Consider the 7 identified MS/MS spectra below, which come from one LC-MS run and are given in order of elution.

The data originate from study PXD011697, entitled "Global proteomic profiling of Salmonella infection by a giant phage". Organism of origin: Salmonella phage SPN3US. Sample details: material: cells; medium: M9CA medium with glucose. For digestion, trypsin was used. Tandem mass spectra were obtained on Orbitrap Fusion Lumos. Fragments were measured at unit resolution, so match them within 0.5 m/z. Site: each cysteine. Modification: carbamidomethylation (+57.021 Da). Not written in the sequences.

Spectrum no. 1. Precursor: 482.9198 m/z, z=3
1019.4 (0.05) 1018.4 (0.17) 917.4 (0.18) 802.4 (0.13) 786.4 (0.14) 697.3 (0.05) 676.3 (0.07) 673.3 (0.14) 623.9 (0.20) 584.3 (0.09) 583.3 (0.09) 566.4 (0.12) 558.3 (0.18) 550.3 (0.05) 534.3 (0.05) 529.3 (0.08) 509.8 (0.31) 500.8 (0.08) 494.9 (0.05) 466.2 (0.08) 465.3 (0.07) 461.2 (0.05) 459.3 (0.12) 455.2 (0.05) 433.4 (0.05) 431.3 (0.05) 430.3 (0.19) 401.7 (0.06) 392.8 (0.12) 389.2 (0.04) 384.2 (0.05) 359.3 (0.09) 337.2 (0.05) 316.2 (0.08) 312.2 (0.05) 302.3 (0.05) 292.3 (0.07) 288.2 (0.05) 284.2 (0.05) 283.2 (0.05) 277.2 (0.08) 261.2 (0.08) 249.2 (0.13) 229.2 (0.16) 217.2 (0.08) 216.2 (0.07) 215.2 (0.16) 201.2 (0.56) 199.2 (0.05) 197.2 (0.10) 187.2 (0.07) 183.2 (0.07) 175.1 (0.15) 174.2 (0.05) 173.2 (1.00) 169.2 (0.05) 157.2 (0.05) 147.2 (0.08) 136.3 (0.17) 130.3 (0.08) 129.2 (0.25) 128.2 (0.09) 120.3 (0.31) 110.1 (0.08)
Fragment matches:
| m/z | ion |
|---|---|
| 173.2 | a2+ |
| 201.2 | b2+ |
| 509.8 | y9++ |
| 623.9 | y11++ |
| 430.3 | y4+ |
| 917.4 | y8+ |
| 558.3 | y5+ |
| 1018.4 | y9+ |
| 175.1 | y1+ |
| 673.3 | y6+ |
| 802.4 | y7+ |
| 459.3 | y8++ |
| 392.8 | y7-H2O++ |
| 566.4 | y10++ |
| 359.3 | y3+ |
| 316.2 | b3+ |
| 401.7 | y7++ |
| 1019.4 | y9+ iso1 |
| 337.2 | y6++ |
| 157.2 | y1-H2O+ |
| 431.3 | y4+ iso1 |
Sequences that fit:
* SLDLTDEDKAAIR, 99%
Mods: none
Matched intensity: 52%

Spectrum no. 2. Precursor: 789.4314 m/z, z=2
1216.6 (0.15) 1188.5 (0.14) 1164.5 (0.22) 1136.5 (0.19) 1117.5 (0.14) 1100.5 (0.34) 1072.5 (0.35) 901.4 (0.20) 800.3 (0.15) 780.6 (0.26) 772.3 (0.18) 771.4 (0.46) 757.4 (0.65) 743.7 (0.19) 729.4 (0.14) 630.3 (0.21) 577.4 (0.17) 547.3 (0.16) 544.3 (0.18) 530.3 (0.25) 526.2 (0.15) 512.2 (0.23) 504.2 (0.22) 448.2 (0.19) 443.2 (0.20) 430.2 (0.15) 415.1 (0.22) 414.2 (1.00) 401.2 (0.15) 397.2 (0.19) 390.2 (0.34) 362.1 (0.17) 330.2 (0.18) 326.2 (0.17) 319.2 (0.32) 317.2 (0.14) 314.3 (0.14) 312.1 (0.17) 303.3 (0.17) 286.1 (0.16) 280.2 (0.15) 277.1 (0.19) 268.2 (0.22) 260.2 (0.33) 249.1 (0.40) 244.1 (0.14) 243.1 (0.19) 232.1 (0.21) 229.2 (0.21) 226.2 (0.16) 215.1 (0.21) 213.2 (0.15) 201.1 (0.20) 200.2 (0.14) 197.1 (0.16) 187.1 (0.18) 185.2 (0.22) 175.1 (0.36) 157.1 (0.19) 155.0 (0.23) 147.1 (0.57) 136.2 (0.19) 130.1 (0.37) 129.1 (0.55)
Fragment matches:
| m/z | ion |
|---|---|
| 414.2 | y4+ |
| 147.1 | y1+ |
| 129.1 | y1-H2O+ |
| 249.1 | b2+ |
| 260.2 | y2+ |
| 780.6 | parent-H2O++ |
| 415.1 | y4+ iso1 |
| 1164.5 | b9+ |
| 443.2 | b4-H2O+ |
| 136.2 | imm Y |
| 243.1 | y2-NH3+ |
| 397.2 | y4-NH3+ |
| 544.3 | b5-H2O+ |
| 577.4 | y5+ |
| 362.1 | b3+ |
| 1216.6 | y10+ |
| 317.2 | y3+ |
| 1117.5 | y9+ |
Sequences that fit:
* M(ox)TLVTRPWYPGLK, 99%
Mods: oxidation on M1
Matched intensity: 34%
Protein's organism: Salmonella phage

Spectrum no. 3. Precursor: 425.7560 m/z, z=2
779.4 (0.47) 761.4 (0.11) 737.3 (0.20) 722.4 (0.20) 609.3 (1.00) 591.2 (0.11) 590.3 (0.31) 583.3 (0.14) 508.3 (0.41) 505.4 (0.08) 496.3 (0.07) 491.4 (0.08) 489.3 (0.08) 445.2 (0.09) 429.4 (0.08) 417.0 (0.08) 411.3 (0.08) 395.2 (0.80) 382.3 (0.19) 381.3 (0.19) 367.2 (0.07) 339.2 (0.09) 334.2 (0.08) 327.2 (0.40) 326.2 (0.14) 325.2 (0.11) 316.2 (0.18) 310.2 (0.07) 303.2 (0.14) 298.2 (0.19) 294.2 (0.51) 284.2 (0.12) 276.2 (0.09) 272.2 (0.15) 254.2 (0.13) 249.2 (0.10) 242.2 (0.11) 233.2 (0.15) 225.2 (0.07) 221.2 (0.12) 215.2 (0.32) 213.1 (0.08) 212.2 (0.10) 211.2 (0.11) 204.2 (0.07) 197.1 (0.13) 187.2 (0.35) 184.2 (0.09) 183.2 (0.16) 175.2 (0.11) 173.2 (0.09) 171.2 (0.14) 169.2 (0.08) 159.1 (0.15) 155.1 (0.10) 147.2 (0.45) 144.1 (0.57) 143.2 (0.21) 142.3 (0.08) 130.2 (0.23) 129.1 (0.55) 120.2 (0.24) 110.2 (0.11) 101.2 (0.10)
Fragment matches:
| m/z | ion |
|---|---|
| 609.3 | y5+ |
| 395.2 | y3+ |
| 129.1 | b2+ or y1-H2O+ |
| 294.2 | y2+ |
| 779.4 | y7+ |
| 147.2 | y1+ |
| 508.3 | y4+ |
| 120.2 | imm F |
| 722.4 | y6+ |
| 242.2 | b3+ |
| 325.2 | b4-H2O+ |
| 101.2 | a2+ |
| 276.2 | y2-H2O+ |
| 225.2 | b3-NH3+ |
Sequences that fit:
* AGLTITFK, 99%
Mods: none
Matched intensity: 41%
Protein's organism: Salmonella phage

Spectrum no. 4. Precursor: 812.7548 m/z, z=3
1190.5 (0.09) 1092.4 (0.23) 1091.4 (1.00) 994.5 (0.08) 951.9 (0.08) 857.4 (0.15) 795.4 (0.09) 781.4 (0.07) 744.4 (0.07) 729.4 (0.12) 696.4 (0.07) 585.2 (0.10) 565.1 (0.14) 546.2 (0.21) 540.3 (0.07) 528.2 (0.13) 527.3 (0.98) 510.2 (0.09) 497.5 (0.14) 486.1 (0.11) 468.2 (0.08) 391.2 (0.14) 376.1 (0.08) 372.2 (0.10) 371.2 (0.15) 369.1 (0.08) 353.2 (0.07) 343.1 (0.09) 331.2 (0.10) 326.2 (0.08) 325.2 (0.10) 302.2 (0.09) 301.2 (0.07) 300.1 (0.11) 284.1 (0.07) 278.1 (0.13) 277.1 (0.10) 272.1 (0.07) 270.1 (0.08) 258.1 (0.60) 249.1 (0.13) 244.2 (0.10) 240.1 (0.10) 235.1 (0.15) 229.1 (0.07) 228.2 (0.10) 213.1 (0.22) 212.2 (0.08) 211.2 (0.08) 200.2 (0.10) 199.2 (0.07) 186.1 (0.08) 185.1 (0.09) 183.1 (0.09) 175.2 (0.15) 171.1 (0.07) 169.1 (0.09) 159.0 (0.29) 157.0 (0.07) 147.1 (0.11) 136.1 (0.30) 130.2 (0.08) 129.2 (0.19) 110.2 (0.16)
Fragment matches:
| m/z | ion |
|---|---|
| 1091.4 | y10+ |
| 527.3 | y5+ |
| 258.1 | b3+ |
| 136.1 | imm Y |
| 1092.4 | y10+ iso1 |
| 546.2 | y10++ |
| 110.2 | imm H |
| 857.4 | y8+ |
| 371.2 | b4+ |
| 175.2 | y1+ |
| 528.2 | y5+ iso1 |
| 729.4 | y7+ |
| 331.2 | y3+ |
| 240.1 | b3-H2O+ |
| 1190.5 | y11+ |
| 510.2 | y5-NH3+ |
| 951.9 | y17++ |
| 994.5 | y9+ |
| 353.2 | b4-H2O+ |
| 157.0 | y1-H2O+ |
Sequences that fit:
* TGVLYNINGQWVPHQSDPVGVR, 99%
Mods: none
Matched intensity: 52%
Protein's organism: Salmonella phage

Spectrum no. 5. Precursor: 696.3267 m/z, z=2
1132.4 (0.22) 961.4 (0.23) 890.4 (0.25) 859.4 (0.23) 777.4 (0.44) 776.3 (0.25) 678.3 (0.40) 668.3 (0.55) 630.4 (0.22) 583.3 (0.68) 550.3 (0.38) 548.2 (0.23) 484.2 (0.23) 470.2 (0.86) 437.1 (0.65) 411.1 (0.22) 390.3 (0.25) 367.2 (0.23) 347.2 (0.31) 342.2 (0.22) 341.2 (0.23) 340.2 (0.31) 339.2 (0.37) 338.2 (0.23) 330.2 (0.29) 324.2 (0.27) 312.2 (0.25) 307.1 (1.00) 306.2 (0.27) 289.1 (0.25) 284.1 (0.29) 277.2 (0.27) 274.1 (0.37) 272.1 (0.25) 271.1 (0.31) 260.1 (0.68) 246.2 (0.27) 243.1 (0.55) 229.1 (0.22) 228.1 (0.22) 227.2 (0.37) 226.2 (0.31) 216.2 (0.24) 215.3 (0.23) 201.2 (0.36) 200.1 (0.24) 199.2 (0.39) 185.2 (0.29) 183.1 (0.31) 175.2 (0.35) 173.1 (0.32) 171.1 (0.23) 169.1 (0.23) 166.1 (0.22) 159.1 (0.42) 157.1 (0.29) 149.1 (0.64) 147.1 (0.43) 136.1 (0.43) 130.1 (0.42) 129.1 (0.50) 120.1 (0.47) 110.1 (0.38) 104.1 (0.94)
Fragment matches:
| m/z | ion |
|---|---|
| 307.1 | y2+ |
| 470.2 | y3+ |
| 583.3 | y4+ |
| 260.1 | b2+ |
| 243.1 | b2-NH3+ |
| 129.1 | y1-H2O+ |
| 136.1 | imm Y |
| 147.1 | y1+ |
| 159.1 | imm W |
| 678.3 | b5-H2O+ |
| 347.2 | b3+ |
| 330.2 | b3-NH3+ |
| 289.1 | y2-H2O+ |
| 859.4 | y6+ |
| 1132.4 | y8+ |
Sequences that fit:
* MQSWYLLYCK, 99%
Mods: only the fixed ones
Matched intensity: 32%

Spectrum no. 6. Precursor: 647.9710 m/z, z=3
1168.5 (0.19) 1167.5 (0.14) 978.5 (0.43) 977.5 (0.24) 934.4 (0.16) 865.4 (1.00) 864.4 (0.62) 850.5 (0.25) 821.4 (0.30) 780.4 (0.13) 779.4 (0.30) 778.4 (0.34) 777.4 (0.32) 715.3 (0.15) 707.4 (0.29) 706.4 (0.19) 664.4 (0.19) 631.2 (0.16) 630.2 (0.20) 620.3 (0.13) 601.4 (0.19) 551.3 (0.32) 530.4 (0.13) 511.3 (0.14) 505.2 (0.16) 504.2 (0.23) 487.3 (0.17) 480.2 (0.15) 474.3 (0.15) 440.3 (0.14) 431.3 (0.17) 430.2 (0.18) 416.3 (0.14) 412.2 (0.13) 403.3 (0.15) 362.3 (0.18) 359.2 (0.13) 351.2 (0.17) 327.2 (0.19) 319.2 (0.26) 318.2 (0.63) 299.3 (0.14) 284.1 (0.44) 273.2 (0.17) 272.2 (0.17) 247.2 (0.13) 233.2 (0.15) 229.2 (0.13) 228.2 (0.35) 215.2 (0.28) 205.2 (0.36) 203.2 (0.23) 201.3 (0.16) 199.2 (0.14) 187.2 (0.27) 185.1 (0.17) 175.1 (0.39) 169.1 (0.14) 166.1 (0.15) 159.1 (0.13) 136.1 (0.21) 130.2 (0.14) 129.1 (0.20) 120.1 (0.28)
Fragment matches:
| m/z | ion |
|---|---|
| 284.1 | b3-H2O+ |
| 175.1 | a2+ |
| 551.3 | y5+ |
| 707.4 | y13++ |
| 850.5 | y8+ |
| 203.2 | b2+ |
| 136.1 | imm Y |
| 129.1 | y1-H2O+ |
| 664.4 | y6+ |
| 430.2 | b5+ |
| 185.1 | b2-H2O+ |
| 351.2 | y3+ |
| 480.2 | y4+ |
| 1167.5 | y11+ |
| 511.3 | b6-H2O+ |
| 359.2 | b4+ |
| 412.2 | b5-H2O+ |
Sequences that fit:
* DSVGAVVM(ox)GPYADLAEGM(ox)K, 99%
Mods: oxidation on M8 and oxidation on M18
Matched intensity: 25%

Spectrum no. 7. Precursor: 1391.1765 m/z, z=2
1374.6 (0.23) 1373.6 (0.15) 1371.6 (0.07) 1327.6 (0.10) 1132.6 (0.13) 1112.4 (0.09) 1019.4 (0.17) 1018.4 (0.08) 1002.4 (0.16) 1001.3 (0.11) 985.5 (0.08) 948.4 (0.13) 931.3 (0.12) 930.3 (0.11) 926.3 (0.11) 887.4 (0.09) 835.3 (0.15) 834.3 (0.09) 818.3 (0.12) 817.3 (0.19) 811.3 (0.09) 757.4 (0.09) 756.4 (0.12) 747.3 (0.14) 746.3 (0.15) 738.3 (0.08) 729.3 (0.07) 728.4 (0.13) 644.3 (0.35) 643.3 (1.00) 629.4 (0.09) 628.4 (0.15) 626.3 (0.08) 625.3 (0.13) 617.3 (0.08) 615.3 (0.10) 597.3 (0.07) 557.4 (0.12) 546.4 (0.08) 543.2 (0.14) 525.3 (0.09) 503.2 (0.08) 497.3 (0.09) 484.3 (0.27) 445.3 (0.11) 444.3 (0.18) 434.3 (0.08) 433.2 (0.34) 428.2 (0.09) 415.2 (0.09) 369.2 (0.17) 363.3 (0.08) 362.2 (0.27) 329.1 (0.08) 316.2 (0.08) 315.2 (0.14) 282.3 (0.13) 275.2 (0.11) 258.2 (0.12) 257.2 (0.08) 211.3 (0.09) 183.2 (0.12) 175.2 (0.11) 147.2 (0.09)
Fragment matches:
| m/z | ion |
|---|---|
| 643.3 | y6+ |
| 644.3 | y6+ iso1 |
| 433.2 | y4+ |
| 362.2 | y3+ |
| 1002.4 | y9+ |
| 543.2 | b5-H2O+ |
| 756.4 | y7+ |
| 258.2 | y2-NH3+ |
| 275.2 | y2+ |
| 926.3 | b8+ |
| 1112.4 | b10+ |
| 811.3 | b7+ |
| 147.2 | y1+ |
| 887.4 | y8+ |
| 415.2 | y4-H2O+ |
| 985.5 | y9-NH3+ |
| 434.3 | y4+ iso1 |
| 546.4 | y5+ |
| 363.3 | y3+ iso1 |
| 329.1 | b3-H2O+ |
| 257.2 | y2-H2O+ |
Sequences that fit:
* ECGLTLHDGEVSLPAAEDMLPIASQK, 90%
Mods: only the fixed ones
Matched intensity: 41%